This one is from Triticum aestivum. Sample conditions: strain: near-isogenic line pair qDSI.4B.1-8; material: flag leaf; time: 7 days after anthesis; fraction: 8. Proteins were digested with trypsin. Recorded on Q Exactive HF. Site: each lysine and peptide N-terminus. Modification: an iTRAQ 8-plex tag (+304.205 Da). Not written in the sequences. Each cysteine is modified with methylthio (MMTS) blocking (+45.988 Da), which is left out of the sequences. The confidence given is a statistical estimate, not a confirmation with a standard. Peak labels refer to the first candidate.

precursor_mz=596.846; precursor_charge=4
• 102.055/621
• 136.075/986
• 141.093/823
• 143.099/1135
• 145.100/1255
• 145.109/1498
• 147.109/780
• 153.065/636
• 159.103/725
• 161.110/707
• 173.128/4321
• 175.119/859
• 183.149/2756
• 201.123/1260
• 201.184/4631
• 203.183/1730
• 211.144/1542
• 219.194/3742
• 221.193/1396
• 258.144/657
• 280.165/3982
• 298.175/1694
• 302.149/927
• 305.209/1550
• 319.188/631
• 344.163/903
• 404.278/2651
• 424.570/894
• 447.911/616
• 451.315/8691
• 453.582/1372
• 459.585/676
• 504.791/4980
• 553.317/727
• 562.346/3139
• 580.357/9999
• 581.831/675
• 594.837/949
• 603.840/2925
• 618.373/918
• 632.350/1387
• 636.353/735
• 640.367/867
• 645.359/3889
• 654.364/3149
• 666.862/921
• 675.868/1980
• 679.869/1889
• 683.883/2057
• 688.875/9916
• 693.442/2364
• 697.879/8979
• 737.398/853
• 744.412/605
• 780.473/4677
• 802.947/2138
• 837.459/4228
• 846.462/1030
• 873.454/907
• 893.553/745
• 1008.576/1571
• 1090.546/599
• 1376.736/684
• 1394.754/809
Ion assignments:
102.06: Imm-E
136.08: Imm-Y
173.13: int LS-CO
183.15: int PL-CO
201.12: int LS
211.14: int PL
280.17: int SPL-H2O
298.18: int SPL
305.21: cleaved tag
404.28: b1
451.32: y1
504.79: b6++
553.32: b7++
562.35: y2-H2O
580.36: y2
594.84: b8-H2O++
603.84: b8++
618.37: b3
640.37: y9++
645.36: b9-H2O++
654.36: b9++
688.88: b10-H2O++
693.44: y3
697.88: b10++
737.40: b11-H2O++
780.47: y4
802.95: b12++
837.46: b13-H2O++
846.46: b13++
893.55: y5
1008.58: b6
1376.74: b10-H2O
1394.75: b10
Top hit: VVDRYAPTTSPLSIEK (99%)
Molecular formula: C93[13C]14H178N26[15N]2O32 | Monoisotopic mass: 2383.3572 Da | Share of listed intensity explained: 72% | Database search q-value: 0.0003 | Order taken from the database: V2-D3, R4-A6